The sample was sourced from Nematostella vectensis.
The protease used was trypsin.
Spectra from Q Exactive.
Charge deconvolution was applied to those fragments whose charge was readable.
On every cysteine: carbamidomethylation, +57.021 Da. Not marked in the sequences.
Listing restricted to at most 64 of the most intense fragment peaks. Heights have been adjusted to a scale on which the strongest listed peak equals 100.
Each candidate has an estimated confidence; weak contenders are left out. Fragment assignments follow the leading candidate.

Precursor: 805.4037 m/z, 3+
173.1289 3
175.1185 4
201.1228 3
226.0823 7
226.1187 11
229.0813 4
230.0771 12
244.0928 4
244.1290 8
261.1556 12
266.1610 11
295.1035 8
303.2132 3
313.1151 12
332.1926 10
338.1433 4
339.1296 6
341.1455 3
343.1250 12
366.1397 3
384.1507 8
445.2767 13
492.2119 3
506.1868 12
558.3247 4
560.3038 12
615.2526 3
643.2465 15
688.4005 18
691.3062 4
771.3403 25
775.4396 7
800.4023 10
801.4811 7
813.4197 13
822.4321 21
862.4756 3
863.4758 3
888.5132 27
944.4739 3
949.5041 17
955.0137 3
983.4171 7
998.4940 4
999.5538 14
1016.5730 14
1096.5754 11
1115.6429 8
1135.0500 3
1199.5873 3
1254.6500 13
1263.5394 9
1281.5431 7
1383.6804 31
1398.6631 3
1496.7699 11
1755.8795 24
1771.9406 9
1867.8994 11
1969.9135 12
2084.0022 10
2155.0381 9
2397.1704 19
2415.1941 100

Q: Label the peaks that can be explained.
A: 261.16 (y2 +NK) | 332.19 (y3 +A) | 445.28 (y4 +I) | 560.30 (y5 +D) | 688.40 (y6 +K) | 801.48 (y7 +L) | 888.51 (y8 +S) | 1016.57 (y9 +Q) | 1115.64 (y10 +V) | 558.32 (y10²⁺) | 822.43 (y15²⁺) | 1771.94 (y16 +K) | 955.01 (y17²⁺ +H) | 229.08 (b2 +[Acetyl]-AD) | 343.13 (b3 +N) | 506.19 (b4 +Y) | 643.25 (b5 +H) | 771.34 (b6 +K) | 983.42 (b8 +PD) | 492.21 (b8²⁺) | 1969.91 (b17) | 244.13 (y2-NH3) | 999.55 (y9-NH3) | 813.42 (y15-H2O²⁺) | 1281.54 (b11-H2O) | 691.31 (b12-NH3²⁺) | 615.25 (a5) | 173.13 (internal TV-CO) | 201.12 (internal TV) | 230.08 (internal DN) | 244.09 (internal DQ) | 266.16 (internal HK) | 341.15 (internal PDQ)

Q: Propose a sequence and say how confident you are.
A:
#1 [Acetyl]-ADNYHKPDQSTVQSLKDIANK (99%)

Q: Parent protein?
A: transketolase (NEMVEDRAFT_v1g162417, A7RT86), residues 2 to 22.

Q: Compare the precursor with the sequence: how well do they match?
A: The theoretical value, m/z 805.4031, yields a relative error of +0.8 ppm.

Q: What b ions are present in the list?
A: b2, b3, b4, b5, b6, b8 and b17.